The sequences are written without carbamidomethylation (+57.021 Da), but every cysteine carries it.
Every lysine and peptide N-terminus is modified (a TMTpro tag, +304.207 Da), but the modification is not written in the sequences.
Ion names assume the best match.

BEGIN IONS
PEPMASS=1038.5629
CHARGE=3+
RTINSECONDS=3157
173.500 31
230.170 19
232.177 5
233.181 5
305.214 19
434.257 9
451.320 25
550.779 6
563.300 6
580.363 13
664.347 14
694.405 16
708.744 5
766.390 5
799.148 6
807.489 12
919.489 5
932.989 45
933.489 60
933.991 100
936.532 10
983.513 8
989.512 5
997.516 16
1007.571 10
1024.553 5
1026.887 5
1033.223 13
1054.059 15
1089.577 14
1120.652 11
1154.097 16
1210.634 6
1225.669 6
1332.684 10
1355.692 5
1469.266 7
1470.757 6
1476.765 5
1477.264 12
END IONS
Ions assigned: 305.214 (whole tag) | 434.257 (b1) | 451.320 (y1) | 563.300 (b2) | 580.363 (y2) | 664.347 (b3) | 694.405 (y3) | 807.489 (y4) | 933.489 (b14^2+) | 933.991 (b14^2+ iso1) | 936.532 (y5) | 997.516 (b15^2+) | 1007.571 (y6) | 1054.059 (b16^2+) | 1089.577 (b17^2+) | 1120.652 (y7) | 1154.097 (b18^2+) | 1210.634 (b19^2+) | 1225.669 (y19^2+)
Interpretation: EETPGQRPVVTETHQLAELNEK
Assignment confidence: firm, 99%
Not ruled out: none found
Mods: only the fixed ones; Elemental formula: C122[13C]14H223N33[15N]4O45; Calculated monoisotopic mass: 3112.6650 Da; Matched intensity: 64%; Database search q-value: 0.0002; Measured neutral mass: 3112.667 Da; Order not shown by the fragments: P4-H14

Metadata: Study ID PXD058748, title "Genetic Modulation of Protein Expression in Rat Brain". Taxonomy: Rattus norvegicus. Conditions of this sample: material: whole brain. Protein cleavage by trypsin. Fragmentation: HCD; instrument: Orbitrap Fusion.